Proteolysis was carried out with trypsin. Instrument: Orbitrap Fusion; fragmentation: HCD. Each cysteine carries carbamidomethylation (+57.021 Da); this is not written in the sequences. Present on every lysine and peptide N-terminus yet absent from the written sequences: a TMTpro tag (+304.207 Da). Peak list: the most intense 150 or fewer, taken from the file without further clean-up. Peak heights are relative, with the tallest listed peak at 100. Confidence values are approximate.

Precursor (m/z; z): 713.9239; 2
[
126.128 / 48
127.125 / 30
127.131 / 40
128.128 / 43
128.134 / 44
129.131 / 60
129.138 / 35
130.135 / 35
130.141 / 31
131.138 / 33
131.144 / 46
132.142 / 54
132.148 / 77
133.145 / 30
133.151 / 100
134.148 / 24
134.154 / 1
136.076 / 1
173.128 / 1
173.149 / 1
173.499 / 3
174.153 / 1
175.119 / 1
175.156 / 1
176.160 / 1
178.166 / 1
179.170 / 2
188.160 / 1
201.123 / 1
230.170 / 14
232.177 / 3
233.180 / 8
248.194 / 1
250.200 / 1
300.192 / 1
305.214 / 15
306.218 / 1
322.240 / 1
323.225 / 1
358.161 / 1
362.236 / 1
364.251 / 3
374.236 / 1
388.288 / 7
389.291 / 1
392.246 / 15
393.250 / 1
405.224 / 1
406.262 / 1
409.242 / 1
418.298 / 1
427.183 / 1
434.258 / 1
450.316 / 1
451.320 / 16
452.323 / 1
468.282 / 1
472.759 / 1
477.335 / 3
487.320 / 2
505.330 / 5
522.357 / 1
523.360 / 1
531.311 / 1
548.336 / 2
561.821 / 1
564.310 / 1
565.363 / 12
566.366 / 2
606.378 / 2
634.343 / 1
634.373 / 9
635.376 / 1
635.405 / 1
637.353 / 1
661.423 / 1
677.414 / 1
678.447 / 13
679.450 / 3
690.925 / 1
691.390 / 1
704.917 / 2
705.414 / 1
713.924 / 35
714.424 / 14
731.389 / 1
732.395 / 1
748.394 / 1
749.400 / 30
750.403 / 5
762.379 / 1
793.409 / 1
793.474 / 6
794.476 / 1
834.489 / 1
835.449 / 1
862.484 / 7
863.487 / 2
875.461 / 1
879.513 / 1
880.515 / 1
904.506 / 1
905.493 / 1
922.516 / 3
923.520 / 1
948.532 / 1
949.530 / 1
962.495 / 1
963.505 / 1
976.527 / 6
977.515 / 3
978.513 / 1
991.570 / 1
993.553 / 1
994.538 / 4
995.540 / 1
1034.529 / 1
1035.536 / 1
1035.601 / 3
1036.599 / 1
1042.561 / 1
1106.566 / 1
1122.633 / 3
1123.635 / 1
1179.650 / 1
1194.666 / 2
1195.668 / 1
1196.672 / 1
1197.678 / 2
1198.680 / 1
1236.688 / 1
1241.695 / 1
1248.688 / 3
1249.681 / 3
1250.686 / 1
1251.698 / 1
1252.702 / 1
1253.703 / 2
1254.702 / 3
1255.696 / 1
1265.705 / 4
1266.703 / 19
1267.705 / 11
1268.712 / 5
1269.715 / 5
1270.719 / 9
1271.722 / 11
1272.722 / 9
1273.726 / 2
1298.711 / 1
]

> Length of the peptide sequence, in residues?
7 residues.

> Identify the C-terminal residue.
Lysine (K).

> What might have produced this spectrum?
SLEDLNK - 99%

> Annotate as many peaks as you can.
126.128: reporter | 127.125: reporter | 127.131: reporter | 128.128: reporter | 128.134: reporter | 129.131: reporter | 129.138: reporter | 130.135: reporter | 130.141: reporter | 131.138: reporter | 131.144: reporter | 132.142: reporter | 132.148: reporter | 133.145: reporter | 133.151: reporter | 134.148: reporter | 134.154: reporter | 305.214: tag ion | 306.218: tag ion iso1 | 358.161: int. LED | 364.251: a1 | 392.246: b1 | 393.250: b1 iso1 | 451.320: y1 | 452.323: y1 iso1 | 477.335: a2 | 487.320: b2-H2O | 505.330: b2 | 548.336: y2-NH3 | 565.363: y2 | 566.366: y2 iso1 | 606.378: a3 | 634.373: b3 | 635.376: b3 iso1 | 661.423: y3-NH3 | 678.447: y3 | 679.450: y3 iso1 | 704.917: parent-H2O 2+ | 705.414: parent-H2O 2+ iso1 | 713.924: parent 2+ | 714.424: parent 2+ iso1 | 731.389: b4-H2O | 732.395: b4-H2O iso1 | 749.400: b4 | 750.403: b4 iso1 | 793.474: y4 | 794.476: y4 iso1 | 834.489: a5 | 862.484: b5 | 863.487: b5 iso1 | 904.506: y5-H2O | 905.493: y5-NH3 | 922.516: y5 | 923.520: y5 iso1 | 948.532: a6 | 949.530: a6 iso1 | 976.527: b6 | 1035.601: y6 | 1036.599: y6 iso1

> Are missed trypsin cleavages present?
Zero missed sites.

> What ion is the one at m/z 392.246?
That peak, m/z 392.246, is b1: the first residue (S), charge 1+.

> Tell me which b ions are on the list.
b1, b2, b3, b4, b5 and b6.